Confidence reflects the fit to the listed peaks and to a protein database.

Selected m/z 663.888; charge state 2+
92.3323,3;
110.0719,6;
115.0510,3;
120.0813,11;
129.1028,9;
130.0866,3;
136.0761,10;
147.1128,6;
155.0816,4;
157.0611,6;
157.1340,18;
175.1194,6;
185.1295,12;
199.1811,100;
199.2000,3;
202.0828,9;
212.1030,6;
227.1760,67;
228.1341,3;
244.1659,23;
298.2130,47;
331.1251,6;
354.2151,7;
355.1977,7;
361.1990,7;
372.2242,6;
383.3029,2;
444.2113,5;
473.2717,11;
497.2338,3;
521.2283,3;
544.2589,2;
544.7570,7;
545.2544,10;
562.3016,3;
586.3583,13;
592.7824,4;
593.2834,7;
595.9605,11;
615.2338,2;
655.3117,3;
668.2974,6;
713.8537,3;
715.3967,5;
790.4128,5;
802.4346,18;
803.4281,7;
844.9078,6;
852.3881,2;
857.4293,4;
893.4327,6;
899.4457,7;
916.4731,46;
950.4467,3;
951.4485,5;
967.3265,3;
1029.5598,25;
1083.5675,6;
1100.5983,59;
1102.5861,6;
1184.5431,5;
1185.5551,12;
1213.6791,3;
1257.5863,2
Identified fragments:
* 147.1128 = y(1) +K
* 244.1659 = y(2) +P
* 372.2242 = y(3) +Q
* 473.2717 = y(4) +T
* 586.3583 = y(5) +L
* 715.3967 = y(6) +E
* 802.4346 = y(7) +S
* 916.4731 = y(8) +N
* 1029.5598 = y(9) +I
* 1100.5983 = y(10) +A
* 1213.6791 = y(11) +I
* 227.1760 = b(2) +II
* 298.2130 = b(3) +A
* 129.1028 = y(1)-H2O
* 130.0866 = y(1)-NH3
* 354.2151 = y(3)-H2O
* 355.1977 = y(3)-NH3
* 899.4457 = y(8)-NH3
* 1083.5675 = y(10)-NH3
* 199.1811 = a(2)
* 157.1340 = internal IA-CO
* 185.1295 = internal IA
* 202.0828 = internal NS
* 228.1341 = internal IN
* 331.1251 = internal NSE
* 444.2113 = internal INSE
Peptide matches:
* IIAINSELTQPK, 99%
Mods: none
Chemical formula: C59H103N15O19
Theoretical neutral mass: 1325.7555 Da
Protein match: Fatty acyl-CoA reductase 1 (Far1, Q922J9)
Protein positions: 79-90
Organism: Mus musculus

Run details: The sample was prepared from Mus musculus. Recorded for this sample: strain: A20; tumor type: B cell lymphoma; extract: membrane-enriched fraction. The proteins underwent trypsin digestion. Mass spectrometer Q Exactive, fragmentation HCD.